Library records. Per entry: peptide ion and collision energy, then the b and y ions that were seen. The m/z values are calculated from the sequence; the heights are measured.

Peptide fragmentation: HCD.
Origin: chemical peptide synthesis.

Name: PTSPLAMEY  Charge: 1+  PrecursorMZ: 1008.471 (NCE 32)
m=182.081 i=40 [y1]
m=199.108 i=283 [b2]
m=286.140 i=1000 [b3]
m=311.124 i=219 [y2]
m=383.193 i=345 [b4]
m=442.164 i=176 [y3]
m=496.277 i=850 [b5]
m=513.201 i=104 [y4]
m=567.314 i=930 [b6]
m=698.354 i=304 [b7]
m=723.338 i=966 [y6]
m=810.370 i=114 [y7]
m=827.397 i=156 [b8]

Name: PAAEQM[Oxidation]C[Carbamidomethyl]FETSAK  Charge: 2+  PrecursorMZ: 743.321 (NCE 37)
m=147.113 i=297 [y1]
m=169.097 i=1000 [b2]
m=218.150 i=234 [y2]
m=240.134 i=628 [b3]
m=305.182 i=325 [y3]
m=369.177 i=243 [b4]
m=406.230 i=343 [y4]
m=497.235 i=110 [b5]
m=535.272 i=218 [y5]
m=559.236 i=27 [y9++]
m=644.271 i=32 [b6]
m=682.341 i=184 [y6]
m=804.302 i=61 [b7]
m=842.371 i=226 [y7]
m=989.407 i=68 [y8]
m=1080.412 i=61 [b9]
m=1117.465 i=50 [y9]
m=1246.508 i=49 [y10]
m=1317.545 i=59 [y11]
m=1388.582 i=45 [y12]

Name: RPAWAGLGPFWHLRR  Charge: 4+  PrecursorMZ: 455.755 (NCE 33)
m=175.119 i=555 [y1]
m=254.161 i=139 [b2]
m=256.142 i=57 [b4++]
m=291.661 i=52 [b5++]
m=320.172 i=39 [b6++]
m=325.198 i=281 [b3]
m=331.220 i=42 [y2]
m=337.859 i=140 [y7+++]
m=384.225 i=141 [y5++]
m=405.224 i=27 [b8++]
m=457.759 i=393 [y6++]
m=506.285 i=463 [y7++]
m=511.278 i=270 [b4]
m=527.285 i=53 [b10++]
m=534.796 i=1000 [y8++]
m=555.304 i=84 [y14+++]
m=582.315 i=130 [b5]
m=591.338 i=195 [y9++]
m=619.849 i=835 [y10++]
m=639.336 i=602 [b6]
m=655.367 i=323 [y11++]
m=752.420 i=39 [b7]
m=914.511 i=43 [y6]